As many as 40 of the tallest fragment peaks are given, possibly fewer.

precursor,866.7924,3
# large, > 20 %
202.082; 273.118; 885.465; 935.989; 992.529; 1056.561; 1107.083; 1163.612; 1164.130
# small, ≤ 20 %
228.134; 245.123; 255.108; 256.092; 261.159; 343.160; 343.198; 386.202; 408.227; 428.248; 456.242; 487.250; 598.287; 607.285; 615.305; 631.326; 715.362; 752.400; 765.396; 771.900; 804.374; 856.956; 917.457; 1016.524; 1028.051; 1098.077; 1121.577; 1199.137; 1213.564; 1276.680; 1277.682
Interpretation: NSAITGAITGGLLGGLAGGLASDENRGR [fairly high, 90%]
Modifications: none
Calculated mass: 2597.3521 Da
Precursor mass error: +1.2 ppm
Intensity explained: 79%
Backbone bonds with an ion: 12 of 27
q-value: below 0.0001
Protein: Glycine zipper domain-containing protein (PA0070, Q9I762)
Observed mass: 2597.355 Da
Residues whose order the peaks leave open: N1-S2, G11-L12, G14-D23, E24-R28
Ion assignments:
b2 202.082
internal GGL 228.134
a3 245.123
b3-H2O 255.108
b3-NH3 256.092
b3 273.118
internal AITG 343.198
b4 386.202
b5 487.250
b7-NH3 598.287
b7 615.305
y5 631.326
y15^2 715.362
y16^2 771.900
y18^2 856.956
y19^2 885.465
y20^2 935.989
y21^2 992.529
y22^2 1028.051
b12 1056.561
y24-H2O^2 1098.077
y24^2 1107.083
y25^2 1163.612
y26^2 1199.137

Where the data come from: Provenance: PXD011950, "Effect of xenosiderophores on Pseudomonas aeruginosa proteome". Sample origin: Pseudomonas aeruginosa PAO1. Sample conditions: strain: PAO1; material: cell lysate; medium: iron-starvation medium. Protein digestion was performed with trypsin. Note that the instrument was Q Exactive.